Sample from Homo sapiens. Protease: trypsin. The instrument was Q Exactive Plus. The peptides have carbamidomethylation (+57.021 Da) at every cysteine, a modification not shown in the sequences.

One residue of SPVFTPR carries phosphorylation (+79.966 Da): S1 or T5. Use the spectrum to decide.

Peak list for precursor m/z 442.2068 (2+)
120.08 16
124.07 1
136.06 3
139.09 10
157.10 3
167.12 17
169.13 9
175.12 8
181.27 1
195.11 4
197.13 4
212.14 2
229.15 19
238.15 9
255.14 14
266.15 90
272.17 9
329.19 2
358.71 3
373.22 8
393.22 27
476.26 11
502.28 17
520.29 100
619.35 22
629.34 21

For y3 at 373.22, y4 at 520.29 and y5 at 619.35, S1 gives a match and placement on T5 gives none. Result: site S1, S(ph)PVFTPR.

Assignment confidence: 99%
What each peak is:
175.12 → y1 +R
272.17 → y2 +P
373.22 → y3 +T
520.29 → y4 +F
619.35 → y5 +V
358.71 → y6 2+ +P
255.14 → y2-NH3
502.28 → y4-H2O
266.15 → b3-H3PO4
393.22 → precursor-H3PO4 2+
169.13 → int(PV-CO)
197.13 → int(PV)
120.08 → imm F